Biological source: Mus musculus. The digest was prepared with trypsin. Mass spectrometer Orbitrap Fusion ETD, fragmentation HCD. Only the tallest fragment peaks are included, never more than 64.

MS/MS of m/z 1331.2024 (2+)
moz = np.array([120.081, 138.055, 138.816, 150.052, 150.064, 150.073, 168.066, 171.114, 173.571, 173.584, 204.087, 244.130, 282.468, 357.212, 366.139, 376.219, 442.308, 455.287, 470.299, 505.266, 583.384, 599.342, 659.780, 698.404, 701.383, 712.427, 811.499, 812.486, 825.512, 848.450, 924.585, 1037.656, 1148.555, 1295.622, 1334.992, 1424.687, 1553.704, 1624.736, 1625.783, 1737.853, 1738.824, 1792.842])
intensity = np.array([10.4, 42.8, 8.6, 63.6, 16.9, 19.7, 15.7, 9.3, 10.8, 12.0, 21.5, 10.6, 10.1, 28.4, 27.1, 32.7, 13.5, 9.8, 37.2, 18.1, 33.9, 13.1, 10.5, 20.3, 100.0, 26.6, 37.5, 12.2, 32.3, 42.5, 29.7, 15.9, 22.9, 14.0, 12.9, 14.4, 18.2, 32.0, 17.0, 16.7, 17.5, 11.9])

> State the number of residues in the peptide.
It contains 24 residues.

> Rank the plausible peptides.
{"ILSGVILEVIAEEFANDFPVETQK": 0.99}

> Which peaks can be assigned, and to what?
* 376.219 = y3
* 505.266 = y4
* 701.383 = y6
* 848.450 = y7
* 1148.555 = y10
* 1295.622 = y11
* 1424.687 = y12
* 1553.704 = y13
* 1624.736 = y14
* 1737.853 = y15
* 470.299 = b5
* 583.384 = b6
* 825.512 = b8
* 924.585 = b9
* 1037.656 = b10
* 244.130 = int. SGV
* 357.212 = int. LSGV
* 455.287 = int. VILE
* 120.081 = Imm-F

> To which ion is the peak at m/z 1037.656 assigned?
Identity of m/z 1037.656: b10 - the first 10 residues (ILSGVILEVI), charge 1+.

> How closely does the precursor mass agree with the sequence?
m/z calculated: 1331.2047. Resulting error: -1.7 ppm.

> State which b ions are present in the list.
b5, b6, b8, b9 and b10.